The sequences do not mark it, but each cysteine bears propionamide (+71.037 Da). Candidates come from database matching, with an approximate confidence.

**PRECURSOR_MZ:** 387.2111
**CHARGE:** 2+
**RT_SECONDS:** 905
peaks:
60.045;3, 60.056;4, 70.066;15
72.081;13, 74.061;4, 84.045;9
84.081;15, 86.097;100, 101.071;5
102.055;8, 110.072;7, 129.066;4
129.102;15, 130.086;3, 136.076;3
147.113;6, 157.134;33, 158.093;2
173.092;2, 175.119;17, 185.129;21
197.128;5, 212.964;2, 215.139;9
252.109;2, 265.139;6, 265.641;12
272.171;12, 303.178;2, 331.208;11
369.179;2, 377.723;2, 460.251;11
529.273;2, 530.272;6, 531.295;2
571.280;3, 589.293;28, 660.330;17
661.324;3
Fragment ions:
ion	m/z
y1 +R	175.119
y3 +GV	331.208
y4 +E	460.251
y5 +E	589.293
y6 +A	660.330
b2 +LA	185.129
y1-NH3	158.093
y5-H2O	571.280
a2	157.134
Imm-V	72.081
Imm-E-H2O	84.045
Imm-L/I	86.097
Imm-E	102.055
Proposed peptides:
* LAEEGVR, firm
Formula: C32H56N10O12
Calculated mass: 772.4079 Da
Order taken from the database: G5-V6

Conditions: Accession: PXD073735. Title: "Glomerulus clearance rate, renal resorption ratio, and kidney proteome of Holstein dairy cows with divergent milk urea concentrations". Species sampled: Bos taurus. Conditions of this sample: strain: German Holstein; material: kidney cortex and medulla; medium: total mixed ration, 15% crude protein. Cleavage enzyme: trypsin. Mass spectrometer used: Q Exactive HF.